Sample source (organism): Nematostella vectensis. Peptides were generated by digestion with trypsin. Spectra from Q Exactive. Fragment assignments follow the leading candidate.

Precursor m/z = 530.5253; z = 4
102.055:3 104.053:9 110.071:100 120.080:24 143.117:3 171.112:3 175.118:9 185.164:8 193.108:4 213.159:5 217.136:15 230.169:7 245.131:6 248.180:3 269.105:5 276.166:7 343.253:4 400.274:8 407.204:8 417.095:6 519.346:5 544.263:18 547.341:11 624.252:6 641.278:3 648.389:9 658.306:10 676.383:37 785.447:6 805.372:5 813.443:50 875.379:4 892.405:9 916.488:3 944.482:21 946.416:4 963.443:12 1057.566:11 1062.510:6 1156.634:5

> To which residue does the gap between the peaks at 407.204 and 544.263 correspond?
The residue matching the gap of 137.059 is histidine (H), residue mass 137.059.

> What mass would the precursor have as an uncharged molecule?
2118.072 Da, calculated as (m/z − 1.00728) × 4.

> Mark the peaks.
y1 (175.118) | y2 (276.166) | y3 (407.204) | y4 (544.263) | y5 (658.306) | y6 (805.372) | y7 (892.405) | y8 (963.443) | y9 (1062.510) | b1 (343.253) | b2 (400.274) | b3 (547.341) | b4 (676.383) | b5 (813.443) | b6 (944.482) | b7 (1057.566) | b8 (1156.634) | y5-17 (641.278) | y7-17 (875.379) | y8-17 (946.416) | a3 (519.346) | a4 (648.389) | a5 (785.447) | a6 (916.488) | internal VA-28 (143.117) | internal VA (171.112) | internal IV-28 (185.164) | internal IV (213.159) | internal MI-28 (217.136) | internal MI (245.131) | internal HM (269.105) | E immonium (102.055) | M immonium (104.053) | H immonium (110.071) | F immonium (120.080) | whole tag (230.169)

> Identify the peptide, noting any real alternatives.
{"[TMT6plex]-IGFEHMIVASFNHMTR": "firm"}

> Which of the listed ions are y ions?
y1, y2, y3, y4, y5, y6, y7, y8 and y9.

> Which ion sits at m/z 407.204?
That peak, m/z 407.204, is y3: the last 3 residues (MTR), charge 1+.